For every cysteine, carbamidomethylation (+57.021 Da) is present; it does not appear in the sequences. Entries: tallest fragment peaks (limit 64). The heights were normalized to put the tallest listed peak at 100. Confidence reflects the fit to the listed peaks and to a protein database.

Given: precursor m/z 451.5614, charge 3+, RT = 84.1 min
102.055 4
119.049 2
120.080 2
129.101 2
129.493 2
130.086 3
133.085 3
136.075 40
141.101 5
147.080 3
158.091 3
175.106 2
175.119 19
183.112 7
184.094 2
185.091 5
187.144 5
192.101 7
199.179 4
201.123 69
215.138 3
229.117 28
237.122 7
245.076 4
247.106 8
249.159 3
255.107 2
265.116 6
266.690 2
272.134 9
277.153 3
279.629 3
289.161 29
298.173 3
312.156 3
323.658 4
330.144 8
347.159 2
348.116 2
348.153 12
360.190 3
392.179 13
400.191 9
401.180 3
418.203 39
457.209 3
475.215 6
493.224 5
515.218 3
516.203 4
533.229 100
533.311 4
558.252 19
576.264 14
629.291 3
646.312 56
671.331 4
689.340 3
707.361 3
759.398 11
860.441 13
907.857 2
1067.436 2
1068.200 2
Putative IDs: {"DLYTTLLDENR": "99%"}
Modifications: none
Formula: C58H93N15O22
Precursor error: +0.3 ppm
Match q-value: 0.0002
From protein: Activator of Hsp90 ATPase AHSA1-like N-terminal domain-containing protein (AXG93_4022s1090, A0A176VZB0)
Position in protein: 228-238
What each peak is: 102.055 imm. E, 136.075 imm. Y, 158.091 y1-NH3, 175.119 y1, 187.144 int(TL-CO), 201.123 a2, 215.138 int(TL), 229.117 b2, 237.122 int(YT-CO), 245.076 int(DE), 247.106 int(YT-H2O), 249.159 int(LY-CO), 265.116 int(YT), 272.134 y2-NH3, 277.153 int(LY), 289.161 y2, 323.658 y5++, 392.179 b3, 400.191 y3-H2O, 401.180 y3-NH3, 418.203 y3, 475.215 b4-H2O, 493.224 b4, 515.218 y4-H2O, 516.203 y4-NH3, 533.229 y4, 576.264 b5-H2O, 629.291 y5-NH3, 646.312 y5, 689.340 b6-H2O, 707.361 b6, 759.398 y6, 860.441 y7

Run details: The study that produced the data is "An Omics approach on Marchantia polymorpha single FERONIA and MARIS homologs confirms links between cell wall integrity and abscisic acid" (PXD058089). Origin (species): Marchantia polymorpha. Recorded for this sample: run type: fraction series; material: thallus with rhizoids; pooled conditions: Tak-1, Tak-2, Mpfer-1, Mpmri-1; extract: strong cation exchange fractionation; fraction: SCX fraction 6. Enzymatic digestion was performed using trypsin. MS/MS on Q Exactive Plus, fragmentation by HCD.